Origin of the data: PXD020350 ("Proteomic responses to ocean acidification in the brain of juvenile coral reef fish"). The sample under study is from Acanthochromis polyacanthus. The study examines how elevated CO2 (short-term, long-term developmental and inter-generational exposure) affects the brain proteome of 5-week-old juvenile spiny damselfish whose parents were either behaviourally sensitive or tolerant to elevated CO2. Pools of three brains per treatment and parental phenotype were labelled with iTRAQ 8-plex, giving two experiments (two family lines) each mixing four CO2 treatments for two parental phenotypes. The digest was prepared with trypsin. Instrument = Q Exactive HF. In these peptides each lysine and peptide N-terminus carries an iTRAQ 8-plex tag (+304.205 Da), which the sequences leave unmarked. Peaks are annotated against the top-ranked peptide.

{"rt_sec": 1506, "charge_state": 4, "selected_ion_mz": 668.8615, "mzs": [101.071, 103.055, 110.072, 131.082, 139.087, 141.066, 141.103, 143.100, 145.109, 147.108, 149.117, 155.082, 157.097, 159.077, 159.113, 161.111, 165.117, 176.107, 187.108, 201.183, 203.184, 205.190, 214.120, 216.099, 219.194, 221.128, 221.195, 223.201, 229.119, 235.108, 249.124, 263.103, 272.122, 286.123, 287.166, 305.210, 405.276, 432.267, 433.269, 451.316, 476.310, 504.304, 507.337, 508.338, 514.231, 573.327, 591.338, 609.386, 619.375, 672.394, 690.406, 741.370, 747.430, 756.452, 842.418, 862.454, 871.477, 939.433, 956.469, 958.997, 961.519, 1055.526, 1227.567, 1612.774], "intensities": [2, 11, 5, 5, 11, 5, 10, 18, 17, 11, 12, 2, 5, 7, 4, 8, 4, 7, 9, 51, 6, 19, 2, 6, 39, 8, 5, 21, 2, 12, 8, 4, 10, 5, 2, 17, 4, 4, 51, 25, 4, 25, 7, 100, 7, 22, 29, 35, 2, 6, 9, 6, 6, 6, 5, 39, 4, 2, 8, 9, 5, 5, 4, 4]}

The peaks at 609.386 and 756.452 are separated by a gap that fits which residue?
Gap of 147.066 observed, consistent with residue mass 147.068 for phenylalanine (F).

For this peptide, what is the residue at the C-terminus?
Lysine [K].

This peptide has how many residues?
Its length is 20 residues.

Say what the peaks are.
451.316: y1+ +K
508.338: y2+ +G
609.386: y3+ +T
756.452: y4+ +F
871.477: y5+ +D
433.269: b1+ +Q
504.304: b2+ +A
591.338: b3+ +S
690.406: b4+ +V
747.430: b5+ +G
862.454: b6+ +D
961.519: b7+ +V
958.997: b16++
573.327: b3-H2O+
672.394: b4-H2O+
405.276: a1+
476.310: a2+
131.082: AS-CO internal
141.066: AS-H2O internal
155.082: PG internal
157.097: VG internal
159.077: AS internal
159.113: SV-CO internal
187.108: SV internal
214.120: VN internal
216.099: NT internal
221.128: FT-CO internal
229.119: LD internal
235.108: DF-CO internal
249.124: FT internal
263.103: DF internal
272.122: VGD internal
286.123: PGM internal
514.231: PGMLD internal
101.071: Q immonium
305.210: intact tag

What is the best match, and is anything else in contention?
QASVGDVNTARPGMLDFTGK (very high, 99%)

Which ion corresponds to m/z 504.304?
m/z 504.304 is assigned as b2+, that is, the first 2 residues (QA), charge 1+.

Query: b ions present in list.
b1, b2, b3, b4, b5, b6, b7 and b16.

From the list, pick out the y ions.
y1, y2, y3, y4 and y5.

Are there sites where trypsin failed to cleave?
Count: 0.